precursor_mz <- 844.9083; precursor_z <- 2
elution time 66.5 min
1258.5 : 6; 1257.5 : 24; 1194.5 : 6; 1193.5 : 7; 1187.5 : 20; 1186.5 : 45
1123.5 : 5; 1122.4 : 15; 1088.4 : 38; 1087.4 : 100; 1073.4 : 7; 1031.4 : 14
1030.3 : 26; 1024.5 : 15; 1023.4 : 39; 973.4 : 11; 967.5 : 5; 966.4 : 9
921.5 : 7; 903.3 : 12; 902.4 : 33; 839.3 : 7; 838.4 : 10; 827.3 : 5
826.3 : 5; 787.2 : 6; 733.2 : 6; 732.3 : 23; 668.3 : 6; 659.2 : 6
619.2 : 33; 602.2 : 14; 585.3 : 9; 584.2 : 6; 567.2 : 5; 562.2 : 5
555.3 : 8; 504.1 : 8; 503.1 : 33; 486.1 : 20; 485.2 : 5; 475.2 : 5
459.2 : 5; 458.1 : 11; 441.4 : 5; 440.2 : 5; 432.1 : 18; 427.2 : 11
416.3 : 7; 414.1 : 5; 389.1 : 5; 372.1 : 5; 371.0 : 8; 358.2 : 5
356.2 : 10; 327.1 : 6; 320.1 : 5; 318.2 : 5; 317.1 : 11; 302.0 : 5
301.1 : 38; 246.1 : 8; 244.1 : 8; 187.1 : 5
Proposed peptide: DANMAVGGAGILGGM[Oxidation]NPK (99%)
Monoisotopic mass: 1687.8022 Da
Matched intensity: 68%
Bonds covered: 13 of 17
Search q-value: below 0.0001
Observed mass: 1687.802 Da
Ions assigned:
ion	m/z
b_2+	187.1
y_2+	244.1
b_3+	301.1
y_3+	358.2
b_4-H2O+	414.1
b_4+	432.1
a_5+	475.2
b_5-H2O+	485.2
b_5-NH3+	486.1
b_5+	503.1
b_5+ isotope	504.1
y_5+	562.2
b_6-H2O+	584.2
b_6+	602.2
y_6+	619.2
b_7+	659.2
y_7+	732.3
y_7+ isotope	733.2
b_9+	787.2
b_10-H2O+	826.3
y_9+	902.4
y_9+ isotope	903.3
y_10+	973.4
y_11+	1030.3
y_11+ isotope	1031.4
y_12+	1087.4
y_12+ isotope	1088.4
y_13+	1186.5
y_13+ isotope	1187.5
y_14+	1257.5
y_14+ isotope	1258.5

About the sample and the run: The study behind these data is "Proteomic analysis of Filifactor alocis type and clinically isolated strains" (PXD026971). Source organism: Filifactor alocis. Experimental condition: material: cells; medium: fastidious anaerobe agar; time: 3 days; extract: tryptic digest (PreOmics iST). The peptides come from proteins digested with trypsin. Fragmentation: HCD; instrument: Orbitrap Fusion. Fragment tolerance: 0.5 m/z.